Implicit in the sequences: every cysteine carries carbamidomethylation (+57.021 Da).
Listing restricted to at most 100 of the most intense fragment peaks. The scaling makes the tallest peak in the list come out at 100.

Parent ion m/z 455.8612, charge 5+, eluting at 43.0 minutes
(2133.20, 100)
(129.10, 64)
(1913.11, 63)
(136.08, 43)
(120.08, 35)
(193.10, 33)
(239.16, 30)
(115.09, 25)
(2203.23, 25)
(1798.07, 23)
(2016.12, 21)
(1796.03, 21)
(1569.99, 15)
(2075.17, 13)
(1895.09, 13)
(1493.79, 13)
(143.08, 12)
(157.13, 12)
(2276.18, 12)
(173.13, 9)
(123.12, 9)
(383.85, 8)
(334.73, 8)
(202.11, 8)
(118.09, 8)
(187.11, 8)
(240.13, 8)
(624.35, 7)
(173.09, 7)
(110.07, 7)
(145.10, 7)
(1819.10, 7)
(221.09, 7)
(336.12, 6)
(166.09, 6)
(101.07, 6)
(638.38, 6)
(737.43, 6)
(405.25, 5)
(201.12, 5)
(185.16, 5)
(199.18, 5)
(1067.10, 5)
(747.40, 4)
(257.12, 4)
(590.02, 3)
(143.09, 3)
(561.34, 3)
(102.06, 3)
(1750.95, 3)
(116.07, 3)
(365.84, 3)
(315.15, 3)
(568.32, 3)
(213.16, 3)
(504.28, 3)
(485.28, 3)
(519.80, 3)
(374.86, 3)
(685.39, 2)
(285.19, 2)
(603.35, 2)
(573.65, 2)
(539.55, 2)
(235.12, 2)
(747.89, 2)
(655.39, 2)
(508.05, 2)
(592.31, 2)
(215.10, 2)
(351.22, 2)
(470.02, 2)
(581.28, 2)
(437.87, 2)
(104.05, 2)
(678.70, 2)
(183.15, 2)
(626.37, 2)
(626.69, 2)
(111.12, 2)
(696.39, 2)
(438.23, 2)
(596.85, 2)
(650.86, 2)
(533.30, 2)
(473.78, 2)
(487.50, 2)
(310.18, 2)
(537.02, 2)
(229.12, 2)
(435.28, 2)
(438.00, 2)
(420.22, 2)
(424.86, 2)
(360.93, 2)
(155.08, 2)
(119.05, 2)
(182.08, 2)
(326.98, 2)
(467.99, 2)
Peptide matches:
#1 AAGYDVEKNNSRIKLGLKSLV [moderate, 75%]
Peak labels: 118.09 [y1], 1569.99 [y14], 1798.07 [y16], 1913.11 [y17], 638.38 [y17^3+], 2133.20 [y19], 1067.10 [y19^2+], 143.08 [b2], 213.16 [y2-H2O], 1895.09 [y17-H2O], 115.09 [a2], 336.12 [internal GYD], 102.06 [immonium E], 136.08 [immonium Y]

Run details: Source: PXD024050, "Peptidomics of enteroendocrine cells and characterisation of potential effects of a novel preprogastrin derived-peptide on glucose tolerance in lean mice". The sample was sourced from Mus musculus. The peptides under study were measured in the absence of a protease digestion step. Instrument: Q Exactive.